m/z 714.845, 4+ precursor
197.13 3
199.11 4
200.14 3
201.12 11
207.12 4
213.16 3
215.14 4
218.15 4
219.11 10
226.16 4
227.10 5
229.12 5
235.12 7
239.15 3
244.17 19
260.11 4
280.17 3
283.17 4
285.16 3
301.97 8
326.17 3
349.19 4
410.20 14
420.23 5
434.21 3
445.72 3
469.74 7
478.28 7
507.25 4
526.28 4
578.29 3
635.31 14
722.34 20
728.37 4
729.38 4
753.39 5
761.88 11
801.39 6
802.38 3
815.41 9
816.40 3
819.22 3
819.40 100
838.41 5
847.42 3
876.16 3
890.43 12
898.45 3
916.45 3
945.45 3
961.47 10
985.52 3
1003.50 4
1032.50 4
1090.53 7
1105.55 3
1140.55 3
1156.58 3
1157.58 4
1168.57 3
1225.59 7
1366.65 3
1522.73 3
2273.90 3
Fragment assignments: 420.23 is y(4), 507.25 is y(5) +S, 578.29 is y(6) +A, 635.31 is y(7) +G, 722.34 is y(8) +S, 819.40 is y(9) +P, 410.20 is y(9)^2+, 890.43 is y(10) +A, 445.72 is y(10)^2+, 961.47 is y(11) +A, 1032.50 is y(12) +A, 847.42 is b(17)^2+, 801.39 is y(9)-H2O, 802.38 is y(9)-NH3, 838.41 is b(17)-H2O^2+, 199.11 is internal PT, 201.12 is internal TV, 229.12 is internal VE, 260.11 is internal GMA
First choice: GNPTVEAEVHLEGGFVGMAAAPSGASTGSR [0.90]
PTMs: none
Elemental formula: C120H190N36O43S
Calculated mass: 2855.3508 Da
Backbone bonds with an ion: 10 of 29
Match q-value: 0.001
Order not fixed by the main ion series: G1-G17, T27-R30

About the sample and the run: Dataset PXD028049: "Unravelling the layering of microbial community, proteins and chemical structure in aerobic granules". The sample: organism: microbial community (aerobic granular sludge); extract: cation exchange resin layer extraction, protein. Cleavage enzyme: trypsin. Mass spectrometer: Q Exactive HF.